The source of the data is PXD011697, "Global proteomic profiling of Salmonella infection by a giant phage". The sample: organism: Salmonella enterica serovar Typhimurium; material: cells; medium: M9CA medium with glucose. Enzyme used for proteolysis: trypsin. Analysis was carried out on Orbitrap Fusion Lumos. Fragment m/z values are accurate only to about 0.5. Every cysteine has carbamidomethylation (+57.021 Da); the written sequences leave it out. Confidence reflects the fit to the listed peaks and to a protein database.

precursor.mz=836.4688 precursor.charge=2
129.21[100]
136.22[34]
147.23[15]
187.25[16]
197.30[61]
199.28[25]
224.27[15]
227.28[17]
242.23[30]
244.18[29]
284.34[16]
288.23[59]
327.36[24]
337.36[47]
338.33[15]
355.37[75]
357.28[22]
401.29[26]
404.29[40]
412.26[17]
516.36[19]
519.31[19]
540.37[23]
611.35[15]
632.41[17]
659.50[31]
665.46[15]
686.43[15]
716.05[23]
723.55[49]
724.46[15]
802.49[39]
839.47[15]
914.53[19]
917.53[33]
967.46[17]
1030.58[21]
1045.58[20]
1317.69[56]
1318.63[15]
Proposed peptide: KLLPW[+3.9949]IDGLLDAGEK (highly likely)
PTMs: oxidation to kynurenine on W5
Elemental formula: C77H126N18O23
Backbone bonds with an ion: 9 of 14
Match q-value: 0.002
Marked peaks: 147.23 is y1; 404.29 is y4; 519.31 is y5; 632.41 is y6; 802.49 is y8; 917.53 is y9; 1030.58 is y10; 1317.69 is y12; 659.50 is y12^2; 716.05 is y13^2; 242.23 is b2; 355.37 is b3; 129.21 is y1-H2O; 224.27 is b2-H2O; 337.36 is b3-H2O; 327.36 is a3; 1318.63 is y12+i